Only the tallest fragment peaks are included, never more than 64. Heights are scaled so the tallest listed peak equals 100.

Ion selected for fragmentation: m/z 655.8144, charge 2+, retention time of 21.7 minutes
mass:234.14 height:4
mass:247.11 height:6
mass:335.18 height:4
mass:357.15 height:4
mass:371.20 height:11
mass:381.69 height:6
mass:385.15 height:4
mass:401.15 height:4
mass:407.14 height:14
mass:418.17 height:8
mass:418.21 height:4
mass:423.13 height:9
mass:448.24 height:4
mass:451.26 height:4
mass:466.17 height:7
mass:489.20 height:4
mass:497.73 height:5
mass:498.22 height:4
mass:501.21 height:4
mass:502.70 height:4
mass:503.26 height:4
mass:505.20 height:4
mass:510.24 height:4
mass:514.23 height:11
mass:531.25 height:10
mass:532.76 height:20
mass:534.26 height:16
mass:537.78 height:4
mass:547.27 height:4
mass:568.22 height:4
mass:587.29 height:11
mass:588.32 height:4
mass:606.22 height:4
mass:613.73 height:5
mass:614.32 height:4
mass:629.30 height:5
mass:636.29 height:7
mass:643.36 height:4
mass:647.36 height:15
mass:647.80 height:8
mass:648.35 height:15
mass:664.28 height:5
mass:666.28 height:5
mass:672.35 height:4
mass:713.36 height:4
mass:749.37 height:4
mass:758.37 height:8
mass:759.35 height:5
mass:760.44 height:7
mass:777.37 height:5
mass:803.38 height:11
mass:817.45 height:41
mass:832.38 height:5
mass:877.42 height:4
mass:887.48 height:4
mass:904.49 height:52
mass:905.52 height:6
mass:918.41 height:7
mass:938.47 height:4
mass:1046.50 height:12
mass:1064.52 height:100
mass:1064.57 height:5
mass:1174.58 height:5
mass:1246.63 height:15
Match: M(ox)VC(cam)SGLLYHSK - confident, 99%
Calculated mass: 1309.6159 Da | Mass error: -1.2 ppm | Precursor neutral mass: 1309.614 Da | Order not shown by the fragments: M1-V2, S10-K11
Labelled peaks: 234.14 = y2, 247.11 = b2, 371.20 = y3, 407.14 = b3, 532.76 = y9++, 534.26 = y4, 647.36 = y5, 664.28 = b6, 713.36 = b7-CH4SO, 749.37 = a7, 759.35 = b7-H2O, 760.44 = y6, 777.37 = b7, 817.45 = y7, 887.48 = y8-NH3, 904.49 = y8, 1046.50 = y9-H2O, 1064.52 = y9

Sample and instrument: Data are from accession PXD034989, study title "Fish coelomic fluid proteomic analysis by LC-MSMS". Peptides were produced with trypsin as the protease. Spectra from timsTOF Pro.